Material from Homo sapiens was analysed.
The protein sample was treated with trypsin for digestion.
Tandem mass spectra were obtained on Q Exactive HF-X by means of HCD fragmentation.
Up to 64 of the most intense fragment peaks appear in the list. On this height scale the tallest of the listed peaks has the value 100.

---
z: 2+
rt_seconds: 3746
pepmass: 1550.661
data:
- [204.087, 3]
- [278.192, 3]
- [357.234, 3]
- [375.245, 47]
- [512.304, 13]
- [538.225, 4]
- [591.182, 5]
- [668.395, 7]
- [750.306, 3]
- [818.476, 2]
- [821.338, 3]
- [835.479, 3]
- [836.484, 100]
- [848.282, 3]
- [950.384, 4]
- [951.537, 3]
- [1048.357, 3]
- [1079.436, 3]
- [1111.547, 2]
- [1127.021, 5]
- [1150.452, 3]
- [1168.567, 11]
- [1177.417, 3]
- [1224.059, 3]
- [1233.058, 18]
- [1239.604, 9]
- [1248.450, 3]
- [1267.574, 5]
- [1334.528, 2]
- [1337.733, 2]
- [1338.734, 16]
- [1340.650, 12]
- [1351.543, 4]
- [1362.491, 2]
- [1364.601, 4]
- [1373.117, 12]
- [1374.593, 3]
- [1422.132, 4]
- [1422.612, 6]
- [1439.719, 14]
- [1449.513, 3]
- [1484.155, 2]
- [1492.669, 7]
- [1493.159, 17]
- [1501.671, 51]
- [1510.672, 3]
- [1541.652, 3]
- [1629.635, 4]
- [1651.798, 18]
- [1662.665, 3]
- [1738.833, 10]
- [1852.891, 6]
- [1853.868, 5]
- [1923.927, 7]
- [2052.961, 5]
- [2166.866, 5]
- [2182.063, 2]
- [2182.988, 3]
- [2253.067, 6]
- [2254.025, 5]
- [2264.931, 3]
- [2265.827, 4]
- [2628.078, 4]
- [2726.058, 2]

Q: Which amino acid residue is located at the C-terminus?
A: Arginine [R].

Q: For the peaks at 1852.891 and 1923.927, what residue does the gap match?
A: It works out to 71.036, which fits alanine (A) (residue mass 71.037).

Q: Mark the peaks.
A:
278.192  y(2)+
375.245  y(3)+
512.304  y(4)+
668.395  y(6)+
836.484  y(8)+
1111.547  y(10)+
1168.567  y(11)+
1239.604  y(12)+
1340.650  y(13)+
1439.719  y(14)+
1651.798  y(16)+
1738.833  y(17)+
1852.891  y(18)+
1923.927  y(19)+
2052.961  y(20)+
2253.067  y(22)+
1127.021  y(22)++
1233.058  y(24)++
848.282  b(8)+
1048.357  b(10)+
1177.417  b(11)+
1248.450  b(12)+
1362.491  b(13)+
1449.513  b(14)+
2726.058  b(27)+
357.234  y(3)-H2O+
1224.059  y(24)-H2O++
1267.574  y(25)-H3PO4++
1373.117  y(27)-H3PO4++
538.225  b(6)-H3PO4+
750.306  b(8)-H3PO4+
821.338  b(9)-H3PO4+
950.384  b(10)-H3PO4+
1079.436  b(11)-H3PO4+
1150.452  b(12)-H3PO4+
1351.543  b(14)-H3PO4+
2166.866  b(22)-H3PO4+
2628.078  b(27)-H3PO4+
1501.671  precursor-H3PO4++
1541.652  precursor-H2O++
591.182  int. PNS[Phospho]PD

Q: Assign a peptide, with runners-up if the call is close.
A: AGEPNS[Phospho]PDAEEANSPDVTAGC[Carbamidomethyl]DPAGVHPPR[Label:13C(6)] (confidence 0.99)